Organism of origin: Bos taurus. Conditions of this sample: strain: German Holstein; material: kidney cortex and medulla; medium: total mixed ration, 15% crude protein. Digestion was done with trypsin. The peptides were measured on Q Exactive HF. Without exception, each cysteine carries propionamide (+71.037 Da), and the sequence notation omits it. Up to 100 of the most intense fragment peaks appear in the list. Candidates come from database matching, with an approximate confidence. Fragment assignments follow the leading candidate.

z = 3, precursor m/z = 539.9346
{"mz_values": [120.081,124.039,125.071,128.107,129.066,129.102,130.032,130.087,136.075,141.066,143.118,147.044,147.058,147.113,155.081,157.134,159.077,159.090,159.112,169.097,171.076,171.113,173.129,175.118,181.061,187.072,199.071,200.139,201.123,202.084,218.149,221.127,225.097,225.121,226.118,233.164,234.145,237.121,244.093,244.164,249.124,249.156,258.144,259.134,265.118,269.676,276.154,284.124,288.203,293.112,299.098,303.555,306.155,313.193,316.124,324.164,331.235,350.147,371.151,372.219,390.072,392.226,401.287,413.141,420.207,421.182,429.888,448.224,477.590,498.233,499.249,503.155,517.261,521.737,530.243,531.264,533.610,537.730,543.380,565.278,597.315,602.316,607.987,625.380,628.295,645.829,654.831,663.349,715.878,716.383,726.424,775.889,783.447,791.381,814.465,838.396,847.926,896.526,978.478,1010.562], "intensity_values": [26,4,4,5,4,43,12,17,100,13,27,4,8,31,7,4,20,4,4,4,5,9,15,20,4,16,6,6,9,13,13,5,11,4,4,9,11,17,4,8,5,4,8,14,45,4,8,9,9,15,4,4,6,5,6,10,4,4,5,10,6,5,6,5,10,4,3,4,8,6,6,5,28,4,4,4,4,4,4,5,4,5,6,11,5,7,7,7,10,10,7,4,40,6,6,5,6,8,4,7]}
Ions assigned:
- 136.075: imm(Y)
- 175.118: y1
- 265.118: a2
- 269.676: y4 2+
- 288.203: y2
- 293.112: b2
- 313.193: y5 2+
- 316.124: internal-NSN
- 392.226: y7 2+
- 401.287: y3
- 597.315: y11-H2O 2+
- 625.380: y5
- 654.831: y12-NH3 2+
- 663.349: y12 2+
- 726.424: y6
- 783.447: y7
- 896.526: y8
- 1010.562: y9
First choice: YENSNNLGTSHLLR
Confidence: highly likely
Next best: none found
Modified residues: none
Error: -5.4 ppm